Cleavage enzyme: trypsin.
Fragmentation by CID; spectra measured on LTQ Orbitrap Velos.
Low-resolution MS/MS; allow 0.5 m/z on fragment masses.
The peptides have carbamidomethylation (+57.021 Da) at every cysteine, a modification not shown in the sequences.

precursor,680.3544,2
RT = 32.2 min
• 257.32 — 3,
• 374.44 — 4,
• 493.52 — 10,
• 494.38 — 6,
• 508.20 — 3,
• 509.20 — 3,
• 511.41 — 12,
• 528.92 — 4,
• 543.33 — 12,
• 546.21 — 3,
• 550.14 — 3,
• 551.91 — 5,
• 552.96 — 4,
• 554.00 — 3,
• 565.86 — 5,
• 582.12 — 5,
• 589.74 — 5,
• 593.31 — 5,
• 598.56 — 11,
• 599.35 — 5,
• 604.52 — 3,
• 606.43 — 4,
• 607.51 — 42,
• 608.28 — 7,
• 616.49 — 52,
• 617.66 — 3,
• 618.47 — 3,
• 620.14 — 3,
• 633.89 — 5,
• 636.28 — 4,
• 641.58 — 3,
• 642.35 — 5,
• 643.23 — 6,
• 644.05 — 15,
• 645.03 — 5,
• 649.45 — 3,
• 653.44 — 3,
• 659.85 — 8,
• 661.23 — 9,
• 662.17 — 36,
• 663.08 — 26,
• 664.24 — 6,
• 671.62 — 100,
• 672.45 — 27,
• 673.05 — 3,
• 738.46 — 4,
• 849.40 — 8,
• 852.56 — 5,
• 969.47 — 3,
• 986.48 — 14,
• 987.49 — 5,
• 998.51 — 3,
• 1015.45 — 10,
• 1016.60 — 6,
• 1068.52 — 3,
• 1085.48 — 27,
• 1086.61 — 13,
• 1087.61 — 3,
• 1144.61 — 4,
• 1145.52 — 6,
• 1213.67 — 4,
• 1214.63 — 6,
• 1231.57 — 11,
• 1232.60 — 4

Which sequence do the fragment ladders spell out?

Precursor (2+) at m/z 680.3544: neutral mass 1358.694 Da.

y series, C-terminal end first, starting from the mass of water plus a proton (19.018):
y? 511.41: +492.39 = a stretch of undetermined residues
y? 738.46: +227.05 = a gap that fits A + R, or K/Q + V, or L/I + N (order open)
y? 852.56: +114.10 = N
y? 1015.45: +162.89 = Y
y? 1144.61: +129.16 = E
y? 1231.57: +86.96 = S
MH+ - last y ion: 128.13 = K/Q

b-ion series, N-terminus onward, starting at 1.007 (a proton):
b? 508.20: +507.19 = a stretch of undetermined residues
b? 849.40: +341.20 = a stretch of undetermined residues
b? 986.48: +137.08 = H
b? 1085.48: +99.00 = V
The last b ion falls 256.21 short of MH+ minus water, which corresponds to possibly K/Q + K/Q

The steps fix (K/Q)SEYN{227.05}HV{256.21}, where a mass stands for residues that they leave open.

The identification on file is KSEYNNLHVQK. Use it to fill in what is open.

- NL: calculated 227.127, observed 227.05
- QK: calculated 256.154, observed 256.21
Its calculated mass is 1358.694 Da, and the precursor gives 1358.694.

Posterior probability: 99%
Peak assignments: b4 at 508.20; y4 at 511.41; b9++ at 543.33; b10++ or y10-H2O++ at 607.51; y10++ at 616.49; p-H2O++ at 671.62; y6 at 738.46; b7 at 849.40; y7 at 852.56; b8-NH3 at 969.47; b8 at 986.48; b8 13C at 987.49; y8-NH3 at 998.51; y8 at 1015.45; y8 13C at 1016.60; b9-NH3 at 1068.52; b9 at 1085.48; b9 13C at 1086.61; y9 at 1144.61; y10-NH3 at 1214.63; y10 at 1231.57; y10 13C at 1232.60